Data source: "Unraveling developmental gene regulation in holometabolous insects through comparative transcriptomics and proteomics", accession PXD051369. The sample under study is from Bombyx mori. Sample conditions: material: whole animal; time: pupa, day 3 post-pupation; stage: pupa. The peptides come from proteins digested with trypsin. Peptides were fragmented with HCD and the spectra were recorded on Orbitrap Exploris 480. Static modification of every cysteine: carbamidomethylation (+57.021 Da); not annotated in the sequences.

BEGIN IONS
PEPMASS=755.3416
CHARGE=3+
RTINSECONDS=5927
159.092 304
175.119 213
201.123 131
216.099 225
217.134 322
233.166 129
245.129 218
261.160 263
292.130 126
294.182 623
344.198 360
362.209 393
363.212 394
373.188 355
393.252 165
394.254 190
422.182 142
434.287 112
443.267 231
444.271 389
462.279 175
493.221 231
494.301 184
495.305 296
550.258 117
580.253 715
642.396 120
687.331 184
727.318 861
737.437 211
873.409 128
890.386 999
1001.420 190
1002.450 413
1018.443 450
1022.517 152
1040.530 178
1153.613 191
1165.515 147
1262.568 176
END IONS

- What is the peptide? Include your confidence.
  TNEDKVWEPFQYFSASCR
Match probability: 0.99

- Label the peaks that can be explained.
  imm W 159.092
y1+ 175.119
b2+ 216.099
internal PF-CO 217.134
internal PF 245.129
internal QY 292.130
internal PFQ 373.188
y3+ 422.182
y4+ 493.221
b9++ 550.258
y5+ 580.253
b6+ 687.331
y6+ 727.318
b7+ 873.409
y7+ 890.386
y8-NH3+ 1001.420
b8+ 1002.450
y8+ 1018.443
y9+ 1165.515
y10+ 1262.568